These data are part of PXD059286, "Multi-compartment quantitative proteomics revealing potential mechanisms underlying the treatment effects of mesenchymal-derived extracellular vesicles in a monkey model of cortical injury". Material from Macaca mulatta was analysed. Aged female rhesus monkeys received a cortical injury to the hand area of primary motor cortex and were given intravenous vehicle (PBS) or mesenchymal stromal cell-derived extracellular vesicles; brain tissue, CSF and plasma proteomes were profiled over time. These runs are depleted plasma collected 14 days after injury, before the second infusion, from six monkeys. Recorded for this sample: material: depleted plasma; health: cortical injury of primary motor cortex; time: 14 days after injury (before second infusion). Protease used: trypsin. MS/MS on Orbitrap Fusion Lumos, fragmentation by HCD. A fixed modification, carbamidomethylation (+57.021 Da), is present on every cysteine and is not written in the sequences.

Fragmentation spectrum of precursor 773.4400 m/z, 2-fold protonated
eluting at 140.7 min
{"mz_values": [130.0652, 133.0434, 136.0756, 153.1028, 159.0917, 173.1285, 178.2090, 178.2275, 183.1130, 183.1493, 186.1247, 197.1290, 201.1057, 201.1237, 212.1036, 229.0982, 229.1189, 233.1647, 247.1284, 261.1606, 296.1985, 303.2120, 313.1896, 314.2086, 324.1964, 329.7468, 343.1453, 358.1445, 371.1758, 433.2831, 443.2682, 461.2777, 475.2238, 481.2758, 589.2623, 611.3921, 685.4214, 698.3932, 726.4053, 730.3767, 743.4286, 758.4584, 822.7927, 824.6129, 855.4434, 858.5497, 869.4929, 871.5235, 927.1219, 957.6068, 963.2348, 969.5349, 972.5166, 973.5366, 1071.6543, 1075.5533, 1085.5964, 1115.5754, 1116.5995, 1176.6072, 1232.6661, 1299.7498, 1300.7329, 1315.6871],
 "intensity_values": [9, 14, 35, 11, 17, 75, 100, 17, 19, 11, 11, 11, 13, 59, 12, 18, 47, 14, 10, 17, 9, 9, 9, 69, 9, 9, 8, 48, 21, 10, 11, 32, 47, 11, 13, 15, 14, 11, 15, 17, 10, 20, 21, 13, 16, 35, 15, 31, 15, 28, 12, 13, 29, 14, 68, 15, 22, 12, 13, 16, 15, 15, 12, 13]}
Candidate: SILFLGKVVNPMEV - 99%
PTMs: none
Formula: C72H120N16O19S
Precursor mass error: +1.2 ppm
Order taken from the database: S1-I2, G6-V8, P11-M12, E13-V14
Annotation: a2 at 173.13, b2-H2O at 183.11, int(GK) at 186.12, int(PM-CO) at 201.11, b2 at 201.12, int(NP) at 212.10, int(PM) at 229.10, y2-H2O at 229.12, int(LF-CO) at 233.16, y2 at 247.13, int(LF) at 261.16, b3-H2O at 296.20, b3 at 314.21, int(NPM) at 343.15, int(PME) at 358.14, a4 at 433.28, b4-H2O at 443.27, b4 at 461.28, y4 at 475.22, y5 at 589.26, b8 at 858.55, b9 at 957.61, y9 at 972.52, b10 at 1071.65, y10 at 1085.60, y11 at 1232.67, b12 at 1299.75